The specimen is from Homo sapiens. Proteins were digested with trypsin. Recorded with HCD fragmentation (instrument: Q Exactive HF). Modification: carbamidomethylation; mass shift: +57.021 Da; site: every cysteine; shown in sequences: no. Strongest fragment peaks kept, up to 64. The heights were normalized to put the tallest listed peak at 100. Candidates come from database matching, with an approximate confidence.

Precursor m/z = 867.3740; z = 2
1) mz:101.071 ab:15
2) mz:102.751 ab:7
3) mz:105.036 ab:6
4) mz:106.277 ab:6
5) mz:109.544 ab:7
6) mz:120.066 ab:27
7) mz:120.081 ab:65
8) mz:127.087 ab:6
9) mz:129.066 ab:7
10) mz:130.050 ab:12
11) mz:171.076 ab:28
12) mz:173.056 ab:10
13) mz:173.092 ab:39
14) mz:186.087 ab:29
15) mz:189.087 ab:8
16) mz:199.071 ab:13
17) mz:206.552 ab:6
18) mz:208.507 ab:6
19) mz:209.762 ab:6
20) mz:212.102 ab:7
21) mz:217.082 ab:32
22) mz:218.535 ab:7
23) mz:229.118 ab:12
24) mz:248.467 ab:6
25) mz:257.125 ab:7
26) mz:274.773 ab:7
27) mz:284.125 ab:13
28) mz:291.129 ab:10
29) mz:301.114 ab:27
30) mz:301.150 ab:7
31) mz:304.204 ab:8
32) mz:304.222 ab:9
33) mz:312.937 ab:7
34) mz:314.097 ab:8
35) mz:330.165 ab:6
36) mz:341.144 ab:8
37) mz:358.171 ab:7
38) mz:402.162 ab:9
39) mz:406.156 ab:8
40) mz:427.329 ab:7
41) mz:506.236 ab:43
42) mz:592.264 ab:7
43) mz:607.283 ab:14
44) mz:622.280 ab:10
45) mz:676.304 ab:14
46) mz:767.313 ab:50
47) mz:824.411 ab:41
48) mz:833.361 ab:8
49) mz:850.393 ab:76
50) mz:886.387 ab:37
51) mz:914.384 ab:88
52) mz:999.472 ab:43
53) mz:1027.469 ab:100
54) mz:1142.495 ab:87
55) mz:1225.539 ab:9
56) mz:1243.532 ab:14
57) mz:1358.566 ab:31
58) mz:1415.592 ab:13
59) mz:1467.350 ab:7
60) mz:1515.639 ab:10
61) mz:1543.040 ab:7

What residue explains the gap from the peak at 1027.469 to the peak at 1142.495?
It works out to 115.026, which fits aspartate (D) (residue mass 115.027).

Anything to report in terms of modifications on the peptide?
No reportable modification.

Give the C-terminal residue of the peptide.
The residue is threonine (T).

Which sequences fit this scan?
RFSDTCFLDTDGQAT
Assignment confidence: 99%

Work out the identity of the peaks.
imm(Q) = 101.07, y1 = 120.07, imm(F) = 120.08, int DG = 173.06, y2-18 = 173.09, int GQ = 186.09, int DT-28 = 189.09, int DT-18 = 199.07, int DT = 217.08, int LD = 229.12, int GQA = 257.13, int DGQ = 301.11, y3-18 = 301.15, int LDT = 330.17, y4-18 = 358.17, int TDGQ = 402.16, b4 = 506.24, y6 = 592.26, b5 = 607.28, b10(2+) = 622.28, b6 = 767.31, a7 = 886.39, b7 = 914.38, a8 = 999.47, b8 = 1027.47, b9 = 1142.50, b10-18 = 1225.54, b10 = 1243.53, b11 = 1358.57, b12 = 1415.59

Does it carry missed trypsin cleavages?
1 altogether: after R1.

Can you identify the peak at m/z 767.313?
The ion observed at m/z 767.313 is b6. It represents the first 6 residues (RFSDTC), charge 1+.

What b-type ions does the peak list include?
b4, b5, b6, b7, b8, b9, b10, b11 and b12.

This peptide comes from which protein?
Basement membrane-specific heparan sulfate proteoglycan core protein (HSPG2, P98160), residues 824 to 838.